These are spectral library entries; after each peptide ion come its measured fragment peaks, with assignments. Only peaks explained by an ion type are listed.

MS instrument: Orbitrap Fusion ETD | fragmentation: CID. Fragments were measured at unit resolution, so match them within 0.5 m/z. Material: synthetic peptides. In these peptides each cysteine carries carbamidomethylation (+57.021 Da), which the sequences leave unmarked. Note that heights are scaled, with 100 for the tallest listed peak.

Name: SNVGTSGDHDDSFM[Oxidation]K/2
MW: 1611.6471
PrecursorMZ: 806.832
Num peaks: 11
423.13 10 y3-H2O+
643.35 20 y5+
656.91 17 y12++
706.42 23 y13++
758.46 16 y6+
797.64 100 precursor-H2O++
895.35 11 y7+
970.39 14 b10+
1085.43 19 b11+
1086.62 10 b11+ 13C
1312.48 14 y12+
Conf.: very high, 99%

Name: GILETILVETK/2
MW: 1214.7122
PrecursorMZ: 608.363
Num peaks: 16
359.17 13 y3-H2O+
377.18 31 y3+
476.22 35 y4+
514.33 22 b5+
572.27 23 y5-NH3+
580.30 99 y10++
589.31 100 y5+
599.14 99 precursor-H2O++
627.33 13 b6+
740.34 27 b7+
803.52 32 y7+
804.54 16 y7+ 13C
839.49 36 b8+
840.47 14 b8+ 13C
932.48 17 y8+
1045.61 18 y9+
Conf.: very high, 99%

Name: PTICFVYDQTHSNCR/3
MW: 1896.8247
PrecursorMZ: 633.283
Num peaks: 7
536.25 23 y4+
601.13 42 y14+++
619.26 27 b5+
673.21 20 y5+
794.02 99 y12++
850.67 100 y13++
901.09 51 y14++
Conf.: very high, 99%

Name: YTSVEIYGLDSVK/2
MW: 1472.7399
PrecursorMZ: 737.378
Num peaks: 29
265.08 16 b2+
316.13 14 y3-NH3+
333.16 11 y3+
334.13 17 b3-H2O+
433.17 24 b4-H2O+
448.22 34 y4+
561.28 15 y5+
580.30 17 b5+
596.45 35 y11-H2O++
618.35 81 y6+
619.41 16 y6+ 13C
675.35 29 b6-H2O+
693.39 34 b6+
694.32 12 b6+ 13C
728.43 100 precursor-H2O++
781.35 96 y7+
782.41 21 y7+ 13C
838.34 22 b7-H2O+
856.39 21 b7+
876.49 21 y8-H2O+
894.47 60 y8+
895.47 20 y8+ 13C
1008.39 11 b9-H2O+
1023.46 100 y9+
1024.45 24 y9+ 13C
1026.49 17 b9+
1122.53 17 y10+
1141.44 15 b10+
1209.57 74 y11+
Conf.: very high, 99%

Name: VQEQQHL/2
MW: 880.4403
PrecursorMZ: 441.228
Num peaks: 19
211.10 14 b2-NH3+
228.12 32 b2+
269.13 5 y2+
357.14 7 b3+
358.21 2 b3+ 13C
375.75 12 b6++
379.15 2 y3-H2O+
380.16 4 y3-NH3+
391.61 18 y6++
397.25 5 y3+
431.99 19 precursor-H2O++
485.20 4 b4+
525.24 11 y4+
526.30 2 y4+ 13C
636.26 11 y5-H2O+
654.28 100 y5+
655.26 23 y5+ 13C
765.32 4 y6-NH3+
782.30 4 y6+
Conf.: very high, 99%